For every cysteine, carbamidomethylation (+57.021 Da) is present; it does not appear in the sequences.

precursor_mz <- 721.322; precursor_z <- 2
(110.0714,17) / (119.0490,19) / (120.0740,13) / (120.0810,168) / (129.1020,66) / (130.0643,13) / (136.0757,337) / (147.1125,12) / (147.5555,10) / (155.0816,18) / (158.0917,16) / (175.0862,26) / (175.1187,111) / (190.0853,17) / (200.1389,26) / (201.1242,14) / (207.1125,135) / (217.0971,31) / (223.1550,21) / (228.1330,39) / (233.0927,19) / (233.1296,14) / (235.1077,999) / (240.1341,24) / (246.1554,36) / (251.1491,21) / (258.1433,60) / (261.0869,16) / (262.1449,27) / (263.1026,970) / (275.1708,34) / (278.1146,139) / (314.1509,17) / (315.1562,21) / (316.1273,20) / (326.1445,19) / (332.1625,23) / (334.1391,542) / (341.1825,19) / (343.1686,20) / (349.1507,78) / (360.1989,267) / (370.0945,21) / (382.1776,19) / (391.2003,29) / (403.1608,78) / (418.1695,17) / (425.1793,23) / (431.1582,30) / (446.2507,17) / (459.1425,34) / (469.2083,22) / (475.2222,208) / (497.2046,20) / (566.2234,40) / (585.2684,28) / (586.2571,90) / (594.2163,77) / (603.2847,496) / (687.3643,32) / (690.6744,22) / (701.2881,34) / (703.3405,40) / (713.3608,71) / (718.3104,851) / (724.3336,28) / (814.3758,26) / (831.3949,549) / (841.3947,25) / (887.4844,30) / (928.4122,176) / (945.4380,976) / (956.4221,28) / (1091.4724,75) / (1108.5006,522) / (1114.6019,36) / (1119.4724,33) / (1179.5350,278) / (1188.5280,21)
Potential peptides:
- DFAYNLDQDNAR - secure
Mods: none | Chemical formula: C61H88N18O23 | Theoretical neutral mass: 1440.6270 Da | Explained intensity: 86% | Protein match: Acid phosphatase type 7 (ACP7, Q6ZNF0) | Taxon: Homo sapiens
Assignments: y1 = 175.1187, y2 = 246.1554, y3 = 360.1989, y4 = 475.2222, y5 = 603.2847, y6 = 718.3104, y7 = 831.3949, y8 = 945.4380, y9 = 1108.5006, y10 = 1179.5350, b2 = 263.1026, b3 = 334.1391, b4 = 497.2046, b6 = 724.3336, y1-NH3 = 158.0917, y3-NH3 = 343.1686, y5-H2O = 585.2684, y5-NH3 = 586.2571, y6-NH3 = 701.2881, y7-NH3 = 814.3758, y8-NH3 = 928.4122, y9-NH3 = 1091.4724, b3-H2O = 316.1273, b5-NH3 = 594.2163, a2 = 235.1077, a4 = 469.2083, internal NL-CO = 200.1389, internal NL = 228.1330, internal YN = 278.1146, internal AYN = 349.1507, internal FAY = 382.1776, internal YNL = 391.2003, imm F = 120.0810, imm Y = 136.0757

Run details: The origin of the sample is Homo sapiens. The peptide ions were fragmented by HCD.